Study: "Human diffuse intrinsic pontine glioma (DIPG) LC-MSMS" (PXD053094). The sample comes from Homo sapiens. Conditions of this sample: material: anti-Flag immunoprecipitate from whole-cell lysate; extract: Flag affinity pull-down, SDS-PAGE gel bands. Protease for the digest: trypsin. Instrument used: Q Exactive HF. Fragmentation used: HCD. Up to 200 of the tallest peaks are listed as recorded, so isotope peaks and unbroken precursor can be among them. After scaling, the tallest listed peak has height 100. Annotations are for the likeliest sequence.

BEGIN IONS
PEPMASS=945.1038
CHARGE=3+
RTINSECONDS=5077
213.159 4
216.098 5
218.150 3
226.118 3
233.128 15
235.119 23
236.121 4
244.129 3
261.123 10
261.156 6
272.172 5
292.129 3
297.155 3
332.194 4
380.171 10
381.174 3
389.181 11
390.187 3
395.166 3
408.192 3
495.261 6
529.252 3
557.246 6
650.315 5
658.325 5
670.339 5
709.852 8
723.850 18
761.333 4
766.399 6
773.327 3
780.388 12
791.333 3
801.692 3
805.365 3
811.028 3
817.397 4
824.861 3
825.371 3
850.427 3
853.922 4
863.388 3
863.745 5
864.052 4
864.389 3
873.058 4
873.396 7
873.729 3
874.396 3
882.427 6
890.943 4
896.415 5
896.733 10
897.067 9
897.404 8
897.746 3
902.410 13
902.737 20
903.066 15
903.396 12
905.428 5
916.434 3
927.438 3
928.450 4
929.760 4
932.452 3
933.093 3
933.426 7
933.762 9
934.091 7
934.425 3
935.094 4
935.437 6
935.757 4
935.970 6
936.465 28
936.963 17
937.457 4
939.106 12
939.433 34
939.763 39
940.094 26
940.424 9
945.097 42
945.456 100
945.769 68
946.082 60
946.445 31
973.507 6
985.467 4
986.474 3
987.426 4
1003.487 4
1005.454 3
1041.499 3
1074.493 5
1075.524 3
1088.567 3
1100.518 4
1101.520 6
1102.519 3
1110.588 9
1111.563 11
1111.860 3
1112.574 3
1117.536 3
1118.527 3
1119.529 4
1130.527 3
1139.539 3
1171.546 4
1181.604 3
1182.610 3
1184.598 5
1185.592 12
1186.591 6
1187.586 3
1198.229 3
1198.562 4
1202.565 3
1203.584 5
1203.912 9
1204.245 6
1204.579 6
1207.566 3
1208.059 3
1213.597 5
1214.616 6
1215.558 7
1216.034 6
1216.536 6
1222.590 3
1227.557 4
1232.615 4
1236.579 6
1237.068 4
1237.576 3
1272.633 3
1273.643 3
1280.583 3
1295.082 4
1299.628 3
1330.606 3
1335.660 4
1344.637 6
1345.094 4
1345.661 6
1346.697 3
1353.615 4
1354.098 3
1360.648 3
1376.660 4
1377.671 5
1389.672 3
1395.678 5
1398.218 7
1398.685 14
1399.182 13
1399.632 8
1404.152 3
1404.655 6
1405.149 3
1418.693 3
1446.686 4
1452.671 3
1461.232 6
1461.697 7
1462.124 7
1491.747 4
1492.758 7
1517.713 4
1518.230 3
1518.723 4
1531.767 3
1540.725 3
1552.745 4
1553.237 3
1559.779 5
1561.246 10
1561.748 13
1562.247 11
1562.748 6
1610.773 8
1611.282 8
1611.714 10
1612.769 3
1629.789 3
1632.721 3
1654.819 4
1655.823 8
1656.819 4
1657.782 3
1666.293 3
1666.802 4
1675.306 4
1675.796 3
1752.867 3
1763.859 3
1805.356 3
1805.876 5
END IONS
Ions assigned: nothing assigned
Possible identities: not identified
Measured neutral mass: 2832.290 Da